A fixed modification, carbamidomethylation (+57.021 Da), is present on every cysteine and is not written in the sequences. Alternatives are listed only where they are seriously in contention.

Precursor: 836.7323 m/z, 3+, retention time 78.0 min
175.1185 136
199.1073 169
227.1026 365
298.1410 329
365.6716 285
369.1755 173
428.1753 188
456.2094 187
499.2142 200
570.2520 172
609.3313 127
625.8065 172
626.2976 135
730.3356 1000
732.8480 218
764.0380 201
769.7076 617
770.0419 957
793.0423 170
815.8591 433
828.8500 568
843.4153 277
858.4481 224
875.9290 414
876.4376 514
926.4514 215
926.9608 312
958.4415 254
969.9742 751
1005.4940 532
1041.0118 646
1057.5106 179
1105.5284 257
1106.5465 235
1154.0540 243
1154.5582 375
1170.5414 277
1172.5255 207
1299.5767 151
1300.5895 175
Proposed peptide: (+43.01)-ASPEAASTPRDPIDVDLPEEAER - 99%
PTMs: carbamylation on the N-terminus
Elemental formula: C104H166N30O42
Share of listed intensity explained: 76%
Neutral mass: 2507.175 Da
Peak labels:
ion	m/z
y1	175.1185
TP internal	199.1073
PE internal	227.1026
PEA internal	298.1410
y6(2+)	365.6716
PEAA internal	369.1755
b4	428.1753
PEAAS internal	456.2094
b5	499.2142
b6	570.2520
y6	730.3356
y21(3+)	769.7076
y21(3+) isotope	770.0419
y7	843.4153
y15(2+)	875.9290
y15(2+) isotope	876.4376
y16(2+)	926.4514
y16(2+) isotope	926.9608
y8	958.4415
y17(2+)	969.9742
y18(2+)	1005.4940
y19(2+)	1041.0118
y9	1057.5106
y20(2+)	1105.5284
y21(2+)	1154.0540
y21(2+) isotope	1154.5582
y10	1172.5255

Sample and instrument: Taxon: Homo sapiens. The protein sample was treated with trypsin for digestion. Fragmentation by HCD.